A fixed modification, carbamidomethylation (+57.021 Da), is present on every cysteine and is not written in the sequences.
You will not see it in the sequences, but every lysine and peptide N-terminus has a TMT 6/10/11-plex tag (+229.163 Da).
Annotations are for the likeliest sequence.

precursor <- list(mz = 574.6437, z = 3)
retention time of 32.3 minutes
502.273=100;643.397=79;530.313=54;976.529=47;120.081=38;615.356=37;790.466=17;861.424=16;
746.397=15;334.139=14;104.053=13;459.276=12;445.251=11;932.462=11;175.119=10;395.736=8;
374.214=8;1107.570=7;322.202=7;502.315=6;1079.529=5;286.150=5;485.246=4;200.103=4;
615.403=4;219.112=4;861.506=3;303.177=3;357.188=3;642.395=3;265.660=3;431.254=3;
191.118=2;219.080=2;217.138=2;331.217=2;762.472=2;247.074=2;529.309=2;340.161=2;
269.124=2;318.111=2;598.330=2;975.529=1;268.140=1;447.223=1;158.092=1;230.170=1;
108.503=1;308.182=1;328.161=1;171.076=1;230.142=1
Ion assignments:
y1 +R	175.119
y2 +Q	303.177
y3 +A	374.214
y4 +A	445.251
y5 +G	502.273
y6 +L	615.356
y6^2	308.182
y7 +M	746.397
y8 +D	861.424
y9 +A	932.462
y10 +F	1079.529
b1 +T	331.217
b2 +Q	459.276
b3 +A	530.313
b4 +L	643.397
b5 +F	790.466
b6 +A	861.506
b7 +D	976.529
b8 +M	1107.570
y1-NH3	158.092
y2-NH3	286.150
y3-NH3	357.188
y5-NH3	485.246
y6-NH3	598.330
a3	502.315
a4	615.403
a5	762.472
int(FA-CO)	191.118
int(QA)	200.103
int(DM-CO)	219.080
int(FA)	219.112
int(DM)	247.074
int(ADM)	318.111
int(GAAQ)	328.161
int(FAD)	334.139
int(LFAD)	447.223
imm(M)	104.053
imm(F)	120.081
intact tag	230.170
Candidates, best first:
1. TQALFADMLGAAQR (prob. 0.99)
Elemental formula: C72[13C]4H125N20[15N]O22S; Theoretical neutral mass: 1720.9133 Da; Matched intensity: 94%; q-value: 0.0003; From protein: PH domain-containing protein (CTHT_0043960, G0S8Z2); Location: 309-322; Residues the ladder does not order: none

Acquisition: Taxon: Thermochaetoides thermophila. Experimental condition: strain: CGMCC 3.17990; material: mycelium; medium: CCM medium; time: 3 days growth; temperature: 30, 50 and 55 °C mixed in one TMT set; fraction: 4. Protease used: trypsin. Acquired on Q Exactive Plus with HCD.